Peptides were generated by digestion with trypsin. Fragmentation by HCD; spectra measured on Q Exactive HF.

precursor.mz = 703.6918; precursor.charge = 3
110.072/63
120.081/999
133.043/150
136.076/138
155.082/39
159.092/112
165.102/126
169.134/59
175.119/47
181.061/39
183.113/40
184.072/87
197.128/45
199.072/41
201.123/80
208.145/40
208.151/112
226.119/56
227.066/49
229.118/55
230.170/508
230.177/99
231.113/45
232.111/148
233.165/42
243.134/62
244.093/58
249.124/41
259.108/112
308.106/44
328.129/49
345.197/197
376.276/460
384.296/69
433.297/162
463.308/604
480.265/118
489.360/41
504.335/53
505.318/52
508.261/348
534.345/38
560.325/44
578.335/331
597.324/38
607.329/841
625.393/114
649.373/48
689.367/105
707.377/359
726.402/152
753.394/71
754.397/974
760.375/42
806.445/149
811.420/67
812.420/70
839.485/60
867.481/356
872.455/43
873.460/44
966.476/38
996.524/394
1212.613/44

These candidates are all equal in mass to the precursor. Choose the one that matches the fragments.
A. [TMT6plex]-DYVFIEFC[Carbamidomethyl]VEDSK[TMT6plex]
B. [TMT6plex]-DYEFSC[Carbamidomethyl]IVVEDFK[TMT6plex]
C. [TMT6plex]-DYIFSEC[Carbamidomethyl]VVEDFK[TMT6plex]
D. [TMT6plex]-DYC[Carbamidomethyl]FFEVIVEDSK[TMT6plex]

(A)
The b and y ion matches total 12 for A, 3 for B, 3 for C and 7 for D.

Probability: 0.99
Peak assignments: immonium F at 120.081, immonium C(cam) at 133.043, immonium Y at 136.076, int. VE-CO at 201.123, int. VE at 229.118, intact tag at 230.170, int. IE at 243.134, int. FC[Carbamidomethyl] at 308.106, b1 at 345.197, y1 at 376.276, y2 at 463.308, a2 at 480.265, b2 at 508.261, y3-H2O at 560.325, y3 at 578.335, b3 at 607.329, y4-H2O at 689.367, y4 at 707.377, a4 at 726.402, b4 at 754.397, y5 at 806.445, a5 at 839.485, b5 at 867.481, y6 at 966.476, b6 at 996.524